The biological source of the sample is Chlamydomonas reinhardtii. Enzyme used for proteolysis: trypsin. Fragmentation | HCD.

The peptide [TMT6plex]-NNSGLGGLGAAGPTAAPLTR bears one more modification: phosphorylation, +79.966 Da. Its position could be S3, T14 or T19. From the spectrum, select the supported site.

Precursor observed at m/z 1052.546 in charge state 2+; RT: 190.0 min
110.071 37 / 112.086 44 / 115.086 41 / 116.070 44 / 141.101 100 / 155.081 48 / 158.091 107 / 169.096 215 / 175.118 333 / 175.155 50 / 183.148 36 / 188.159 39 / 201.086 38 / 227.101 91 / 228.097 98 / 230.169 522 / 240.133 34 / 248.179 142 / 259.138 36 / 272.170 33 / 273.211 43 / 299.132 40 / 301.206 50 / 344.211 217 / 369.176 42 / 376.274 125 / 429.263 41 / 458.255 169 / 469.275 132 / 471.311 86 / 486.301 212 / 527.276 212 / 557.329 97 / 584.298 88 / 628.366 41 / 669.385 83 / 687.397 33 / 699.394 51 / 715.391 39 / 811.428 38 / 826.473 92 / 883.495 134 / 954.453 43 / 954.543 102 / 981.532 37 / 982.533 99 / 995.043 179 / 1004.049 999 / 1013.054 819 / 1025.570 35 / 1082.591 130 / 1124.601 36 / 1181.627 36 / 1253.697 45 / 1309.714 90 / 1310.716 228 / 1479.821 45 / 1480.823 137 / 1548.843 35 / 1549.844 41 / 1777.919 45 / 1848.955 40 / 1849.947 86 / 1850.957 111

Result: site S3, [TMT6plex]-NNS[Phospho]GLGGLGAAGPTAAPLTR. Ion(s) y(8) at 826.473, y(9) at 883.495 and y(12) at 1082.591: match for S3, no match for T14. The fragment evidence, y(4) at 486.301, y(9) at 883.495 and y(12) at 1082.591, agrees with S3 but not with T19.

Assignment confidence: secure
Assigned peaks:
mz,ion
175.118,y(1)
486.301,y(4)
826.473,y(8)
883.495,y(9)
1025.570,y(11)
1082.591,y(12)
1309.714,y(15)
1479.821,y(17)
344.211,b(1)
458.255,b(2)
158.091,y(1)-NH3
259.138,y(2)-NH3
469.275,y(4)-NH3
1548.843,y(18)-H3PO4
527.276,b(3)-H3PO4
584.298,b(4)-H3PO4
811.428,b(7)-H3PO4
981.532,b(9)-H3PO4
240.133,int AAP
112.086,immonium R-NH3
230.169,cleaved tag
1549.844,y(18)-H3PO4 M+1